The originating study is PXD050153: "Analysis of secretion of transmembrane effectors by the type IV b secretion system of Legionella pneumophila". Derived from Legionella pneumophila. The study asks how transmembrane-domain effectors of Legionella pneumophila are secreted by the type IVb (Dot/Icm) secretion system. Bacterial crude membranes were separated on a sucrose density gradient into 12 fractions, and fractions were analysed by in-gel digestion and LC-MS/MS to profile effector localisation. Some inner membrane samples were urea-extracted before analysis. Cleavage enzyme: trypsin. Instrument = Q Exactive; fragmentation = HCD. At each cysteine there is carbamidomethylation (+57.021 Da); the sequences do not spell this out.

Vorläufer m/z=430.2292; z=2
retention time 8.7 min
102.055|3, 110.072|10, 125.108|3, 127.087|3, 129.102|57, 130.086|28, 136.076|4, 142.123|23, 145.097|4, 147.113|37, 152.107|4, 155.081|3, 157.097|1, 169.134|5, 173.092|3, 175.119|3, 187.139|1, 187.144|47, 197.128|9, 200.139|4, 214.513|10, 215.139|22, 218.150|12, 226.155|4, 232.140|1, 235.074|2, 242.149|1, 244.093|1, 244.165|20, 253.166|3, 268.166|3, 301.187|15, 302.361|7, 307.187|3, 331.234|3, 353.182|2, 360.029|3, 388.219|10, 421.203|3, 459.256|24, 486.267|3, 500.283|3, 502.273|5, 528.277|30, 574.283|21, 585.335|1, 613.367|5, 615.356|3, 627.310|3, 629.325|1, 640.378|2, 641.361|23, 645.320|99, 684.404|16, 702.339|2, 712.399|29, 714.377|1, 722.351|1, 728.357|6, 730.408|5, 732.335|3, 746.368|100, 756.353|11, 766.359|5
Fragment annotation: 147.113 -> y1, 244.165 -> y2, 301.187 -> y3, 388.219 -> y4, 459.256 -> y5, 574.283 -> y6, 645.320 -> y7, 746.368 -> y8, 215.139 -> b2, 129.102 -> y1-H2O, 130.086 -> y1-NH3, 226.155 -> y2-H2O, 627.310 -> y7-H2O, 728.357 -> y8-H2O, 197.128 -> b2-H2O, 268.166 -> b3-H2O, 187.144 -> a2, 127.087 -> internal GP-CO, 145.097 -> internal TA-CO, 155.081 -> internal GP, 173.092 -> internal TA
Top hit: ITADASGPK (near certain)
Modifications: none
Formula: C36H62N10O14
Error: -1.0 ppm
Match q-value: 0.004
Neutral mass: 858.444 Da